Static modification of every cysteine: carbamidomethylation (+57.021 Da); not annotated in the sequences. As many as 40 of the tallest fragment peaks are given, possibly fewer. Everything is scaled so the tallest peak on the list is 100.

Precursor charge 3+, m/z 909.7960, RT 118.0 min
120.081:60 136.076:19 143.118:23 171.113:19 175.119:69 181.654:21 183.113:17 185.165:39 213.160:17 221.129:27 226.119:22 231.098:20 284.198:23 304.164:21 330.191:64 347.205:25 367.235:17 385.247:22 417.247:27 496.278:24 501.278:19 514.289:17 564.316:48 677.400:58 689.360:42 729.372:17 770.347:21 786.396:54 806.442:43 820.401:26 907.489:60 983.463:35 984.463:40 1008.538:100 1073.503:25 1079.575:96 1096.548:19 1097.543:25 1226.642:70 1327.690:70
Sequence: GLITEVGTDADTGAVTFATTELFLER [99%]
Mass error: +0.4 ppm | Explained intensity: 61% | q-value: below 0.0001 | Species: Mycobacterium tuberculosis
Identified fragments:
120.081 60 imm F
136.076 19 ?
143.118 23 a2
171.113 19 b2
175.119 69 y1
181.654 21 ?
183.113 17 ?
185.165 39 ?
213.160 17 ?
221.129 27 ?
226.119 22 ?
231.098 20 internal-TE
284.198 23 b3
304.164 21 y2
330.191 64 ?
347.205 25 ?
367.235 17 b4-H2O
385.247 22 b4
417.247 27 y3
496.278 24 b5-H2O
501.278 19 ?
514.289 17 b5
564.316 48 y4
677.400 58 y5
689.360 42 ?
729.372 17 ?
770.347 21 ?
786.396 54 ?
806.442 43 y6
820.401 26 ?
907.489 60 y7
983.463 35 ?
984.463 40 ?
1008.538 100 y8
1073.503 25 ?
1079.575 96 y9
1096.548 19 ?
1097.543 25 ?
1226.642 70 y10
1327.690 70 y11
Apparently also in the isolation window: VIAETGAGQHGVATATACALLGLDCVIYMGGIDTAR (4+, m/z 908.95): 213.160 (b2); 347.205 (y3); 689.360 (y7); 820.401 (y8); 983.463 (y9); 1096.548 (y10)

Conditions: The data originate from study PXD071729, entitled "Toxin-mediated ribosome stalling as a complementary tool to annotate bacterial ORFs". Biological source: Mycobacterium tuberculosis H37Rv. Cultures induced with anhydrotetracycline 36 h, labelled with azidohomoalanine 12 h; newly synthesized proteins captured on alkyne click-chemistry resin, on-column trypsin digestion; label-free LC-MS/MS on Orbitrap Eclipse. Digestion: trypsin. Which instrument? Orbitrap Eclipse.